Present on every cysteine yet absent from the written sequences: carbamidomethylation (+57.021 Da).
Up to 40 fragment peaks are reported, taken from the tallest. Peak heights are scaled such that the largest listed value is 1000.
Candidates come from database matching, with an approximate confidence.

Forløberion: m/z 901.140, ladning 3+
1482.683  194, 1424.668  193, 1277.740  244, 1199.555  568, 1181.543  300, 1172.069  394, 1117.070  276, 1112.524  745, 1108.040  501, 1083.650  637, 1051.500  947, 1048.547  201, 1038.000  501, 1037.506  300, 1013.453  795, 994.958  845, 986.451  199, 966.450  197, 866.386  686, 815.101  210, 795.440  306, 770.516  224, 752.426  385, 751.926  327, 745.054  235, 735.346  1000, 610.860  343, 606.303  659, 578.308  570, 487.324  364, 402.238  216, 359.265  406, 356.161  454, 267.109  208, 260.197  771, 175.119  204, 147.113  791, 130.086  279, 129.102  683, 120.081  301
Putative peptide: (pyro)-QFPLHEMFVSPQGHGQQGLLQVLK (very high)
Monoisotopic mass: 2700.3846 Da
Measured neutral mass: 2700.398 Da
What each peak is: 120.081 -> imm(F), 129.102 -> y1-H2O, 130.086 -> y1-NH3, 147.113 -> y1, 260.197 -> y2, 267.109 -> internal-HE, 356.161 -> b3, 359.265 -> y3, 487.324 -> y4, 578.308 -> a5, 606.303 -> b5, 610.860 -> y11(2+), 735.346 -> b6, 751.926 -> y14(2+), 752.426 -> y14(2+) isotope, 770.516 -> y7, 795.440 -> y15(2+), 815.101 -> y22(3+), 866.386 -> b7, 966.450 -> b17(2+), 986.451 -> b18-NH3(2+), 994.958 -> b18(2+), 1013.453 -> b8, 1048.547 -> y19(2+), 1051.500 -> b19(2+), 1083.650 -> y10, 1108.040 -> b20(2+), 1112.524 -> b9, 1172.069 -> b21(2+), 1181.543 -> b10-H2O, 1199.555 -> b10, 1277.740 -> y12, 1424.668 -> b12

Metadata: The sample analysed here came from Homo sapiens. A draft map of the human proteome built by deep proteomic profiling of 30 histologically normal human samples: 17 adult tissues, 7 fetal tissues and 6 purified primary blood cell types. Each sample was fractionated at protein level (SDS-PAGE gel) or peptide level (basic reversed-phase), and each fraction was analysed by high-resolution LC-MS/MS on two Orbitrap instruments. Recorded for this sample: clinical group: histologically normal; time: adult; material: natural killer cells; extract: basic reversed-phase peptide fractionation; method: basic reversed-phase fractionation, LTQ Orbitrap Elite; fraction: 04. The peptides result from digestion with trypsin. Fragmented by HCD.